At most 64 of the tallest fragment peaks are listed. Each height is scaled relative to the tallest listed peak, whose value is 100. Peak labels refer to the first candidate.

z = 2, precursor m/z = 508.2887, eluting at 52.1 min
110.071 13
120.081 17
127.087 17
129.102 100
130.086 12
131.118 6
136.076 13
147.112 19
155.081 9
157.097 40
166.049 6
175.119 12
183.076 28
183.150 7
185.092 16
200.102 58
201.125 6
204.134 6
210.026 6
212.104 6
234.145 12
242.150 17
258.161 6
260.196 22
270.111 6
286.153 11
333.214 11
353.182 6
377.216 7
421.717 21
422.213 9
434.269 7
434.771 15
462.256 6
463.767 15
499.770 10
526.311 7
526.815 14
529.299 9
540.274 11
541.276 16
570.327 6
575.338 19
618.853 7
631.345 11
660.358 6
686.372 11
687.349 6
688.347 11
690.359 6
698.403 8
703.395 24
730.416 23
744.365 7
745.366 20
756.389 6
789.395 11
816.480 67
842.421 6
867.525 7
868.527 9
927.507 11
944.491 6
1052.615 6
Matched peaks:
mz,ion
147.11,y1+ +K
234.15,y2+ +S
333.21,y3+ +V
462.26,y4+ +E
575.34,y5+ +L
703.40,y6+ +Q
816.48,y7+ +L
200.10,b2+ +AQ
129.10,y1-H2O+
130.09,y1-NH3+
686.37,y6-NH3+
927.51,y8-NH3+
463.77,y8-H2O++
183.08,b2-NH3+
Proposed peptide: AQLQLEVSK
Conf.: secure, 99%
Molecular formula: C44H78N12O15; Monoisotopic mass: 1014.5710 Da; Backbone bonds with an ion: 7 of 8; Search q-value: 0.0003; Residues the ladder does not order: A1-Q2
Likely also present: DGPGFYTTR (2+), giving y1+ 175.12, y3+ 377.22, y4+ 540.27, y5+ 687.35, y6+ 744.37

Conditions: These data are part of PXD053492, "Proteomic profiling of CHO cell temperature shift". Sample from Cricetulus griseus. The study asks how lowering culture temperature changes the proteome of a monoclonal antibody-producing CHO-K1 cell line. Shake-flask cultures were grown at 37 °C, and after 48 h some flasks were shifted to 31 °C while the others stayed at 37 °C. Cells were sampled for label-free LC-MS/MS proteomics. Digestion: trypsin. Fragmentation was carried out by HCD, with Orbitrap Eclipse as the instrument.